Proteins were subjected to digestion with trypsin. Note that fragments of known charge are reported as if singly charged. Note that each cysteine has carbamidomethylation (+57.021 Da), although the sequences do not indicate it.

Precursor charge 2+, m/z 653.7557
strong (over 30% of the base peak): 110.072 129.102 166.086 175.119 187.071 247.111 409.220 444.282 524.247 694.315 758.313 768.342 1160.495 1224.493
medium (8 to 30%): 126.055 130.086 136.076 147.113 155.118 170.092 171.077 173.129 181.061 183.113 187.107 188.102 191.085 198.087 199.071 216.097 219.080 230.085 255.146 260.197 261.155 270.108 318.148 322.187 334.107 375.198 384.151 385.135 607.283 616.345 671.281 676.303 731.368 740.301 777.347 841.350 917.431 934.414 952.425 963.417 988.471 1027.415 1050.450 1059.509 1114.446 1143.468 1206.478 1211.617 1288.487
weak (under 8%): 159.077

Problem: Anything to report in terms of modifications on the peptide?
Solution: Yes, oxidation on M5 and oxidation on M7.

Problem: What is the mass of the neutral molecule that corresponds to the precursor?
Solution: 1305.497 Da, which is the difference m/z − 1.00728 multiplied by 2.

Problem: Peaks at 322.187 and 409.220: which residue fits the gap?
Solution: Gap: 87.033 | Match: serine (S) | Residue mass: 87.032

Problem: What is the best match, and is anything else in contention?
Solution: QSGEM(+15.99)SM(+15.99)DSFR (confidence 99%)

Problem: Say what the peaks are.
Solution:
  409.220 y3
  694.315 y6-CH4SO
  175.119 y1
  758.313 y6
  524.247 y4
  198.087 b2-H2O
  841.350 y7-CH4SO
  385.135 b4-NH3
  1027.415 y9-CH4SO
  607.283 y5-CH4SO
  188.102 a2
  216.097 b2
  199.071 b2-NH3
  322.187 y2
  671.281 y5
  740.301 y6-H2O
  334.107 internal GEM(+15.99)
  384.151 b4-H2O
  1114.446 y10-CH4SO

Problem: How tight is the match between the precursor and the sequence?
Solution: The theoretical m/z is 653.7556, which gives an error of +0.2 ppm.

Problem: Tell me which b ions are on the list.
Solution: b2.

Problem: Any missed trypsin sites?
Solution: Missed sites: 0.

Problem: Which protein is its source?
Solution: protein kinase C (LOC118263990, A0A9R0CX28, Spodoptera frugiperda), residues 706 to 716.